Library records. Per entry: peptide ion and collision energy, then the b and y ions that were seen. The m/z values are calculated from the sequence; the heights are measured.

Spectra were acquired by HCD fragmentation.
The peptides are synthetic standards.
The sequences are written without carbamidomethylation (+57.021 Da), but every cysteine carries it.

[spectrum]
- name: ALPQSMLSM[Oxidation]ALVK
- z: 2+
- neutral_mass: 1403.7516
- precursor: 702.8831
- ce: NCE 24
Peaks
147.113, 2 y1
185.128, 2 b2
610.823, 100 y11^2+
664.370, 2 y6
777.454, 3 y7
908.494, 2 y8
995.526, 7 y9
1123.585, 1 y10
1220.638, 4 y11

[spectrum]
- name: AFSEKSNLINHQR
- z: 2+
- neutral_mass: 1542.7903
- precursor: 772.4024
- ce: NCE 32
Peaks
175.119, 22 y1
219.113, 22 b2
303.178, 17 y2
306.145, 17 b3
435.187, 4 b4
440.236, 17 y3
554.279, 43 y4
555.312, 30 y9^2+
619.834, 13 y10^2+
663.350, 39 y11^2+
667.363, 35 y5
736.884, 13 y12^2+
780.448, 17 y6
877.441, 13 b8
894.490, 35 y7
981.522, 100 y8
1109.617, 26 y9
1238.660, 9 y10
1325.692, 17 y11

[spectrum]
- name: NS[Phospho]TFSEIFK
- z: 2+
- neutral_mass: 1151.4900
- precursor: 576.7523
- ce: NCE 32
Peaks
147.113, 46 y1
282.049, 15 b2
294.181, 73 y2
385.708, 8 y6^2+
407.265, 29 y3
536.308, 18 y4
623.340, 91 y5
770.408, 100 y6
871.456, 31 y7
1038.454, 3 y8

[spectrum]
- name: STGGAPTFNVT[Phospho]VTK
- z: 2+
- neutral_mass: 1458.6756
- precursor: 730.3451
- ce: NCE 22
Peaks
147.113, 4 y1
189.087, 6 b2
248.160, 6 y2
303.130, 6 b4
374.167, 42 b5
528.243, 4 y4
543.765, 30 y9^2+
579.284, 7 y10^2+
627.311, 8 y5
636.305, 28 y12^2+
686.829, 3 y13^2+
719.336, 4 b8
741.354, 8 y6
833.379, 3 b9
888.423, 5 y7
932.447, 4 b10
1086.523, 100 y9
1157.560, 3 y10
1271.603, 11 y12

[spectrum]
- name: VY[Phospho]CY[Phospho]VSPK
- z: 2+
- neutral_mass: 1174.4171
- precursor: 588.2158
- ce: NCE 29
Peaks
147.113, 15 y1
244.166, 42 y2
331.198, 35 y3
343.105, 67 b2
430.266, 11 y4
503.136, 19 b3
538.682, 23 y7^2+
673.296, 21 y5
746.166, 12 b4
833.326, 100 y6
845.234, 6 b5
932.266, 2 b6
1076.356, 81 y7

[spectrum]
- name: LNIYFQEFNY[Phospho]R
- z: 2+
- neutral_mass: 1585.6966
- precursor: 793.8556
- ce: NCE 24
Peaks
175.119, 3 y1
228.134, 90 b2
341.218, 56 b3
418.149, 8 y2
504.282, 15 b4
532.192, 14 y3
542.218, 9 y7^2+
623.750, 9 y8^2+
651.350, 12 b5
679.260, 32 y4
680.292, 32 y9^2+
737.314, 8 y10^2+
779.409, 7 b6
808.303, 33 y5
908.451, 7 b7
936.361, 20 y6
1083.430, 100 y7
1246.493, 90 y8
1359.577, 17 y9

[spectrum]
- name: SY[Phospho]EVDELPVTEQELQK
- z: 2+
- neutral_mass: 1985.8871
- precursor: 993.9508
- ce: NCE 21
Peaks
147.113, 2 y1
331.069, 2 b2
388.255, 2 y3
460.112, 11 b3
517.298, 2 y4
559.180, 9 b4
645.357, 2 y5
674.207, 8 b5
774.399, 2 y6
803.250, 17 b6
875.447, 14 y7
916.334, 43 b7
1071.568, 100 y9
1112.455, 6 b9
1184.652, 14 y10
1313.695, 3 y11
1428.722, 12 y12

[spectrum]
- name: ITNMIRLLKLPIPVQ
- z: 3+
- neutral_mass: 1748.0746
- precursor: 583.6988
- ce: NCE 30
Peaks
147.076, 100 y1
215.139, 27 b2
246.145, 11 y2
329.182, 5 b3
343.198, 66 y3
456.282, 1 y4
460.222, 4 b4
542.339, 2 b9^2+
553.334, 8 y5
598.881, 6 b10^2+
647.407, 21 b11^2+
666.419, 2 y6
703.949, 16 b12^2+
710.957, 5 y12^2+
729.408, 4 b6
752.476, 4 b13^2+
767.979, 49 y13^2+
794.513, 2 y7
802.010, 13 b14^2+
818.503, 55 y14^2+
842.492, 7 b7
955.576, 24 b8
1083.671, 9 b9
1196.755, 6 b10
1293.807, 11 b11

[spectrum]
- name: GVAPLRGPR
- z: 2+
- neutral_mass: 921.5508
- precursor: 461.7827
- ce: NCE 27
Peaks
157.097, 100 b2
175.119, 39 y1
228.134, 51 b3
272.172, 10 y2
329.193, 38 y3
348.219, 85 y6^2+
383.738, 73 y7^2+
594.372, 23 b6
651.394, 11 b7
695.431, 39 y6
748.446, 28 b8
766.468, 45 y7

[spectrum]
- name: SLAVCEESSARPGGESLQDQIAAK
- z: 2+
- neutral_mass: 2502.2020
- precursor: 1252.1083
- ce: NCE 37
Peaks
147.113, 26 y1
201.123, 74 b2
218.150, 27 y2
272.160, 100 b3
289.187, 46 y3
371.229, 15 b4
402.271, 16 y4
530.330, 9 y5
531.260, 4 b5
645.357, 6 y6
660.302, 4 b6
773.415, 4 y7
789.345, 3 b7
1116.532, 2 y21^2+
1190.547, 25 b11
1216.617, 2 y12
1469.771, 2 y14
1530.685, 5 b15
1540.808, 2 y15
1617.717, 3 b16
1714.872, 3 y17
1973.887, 10 b19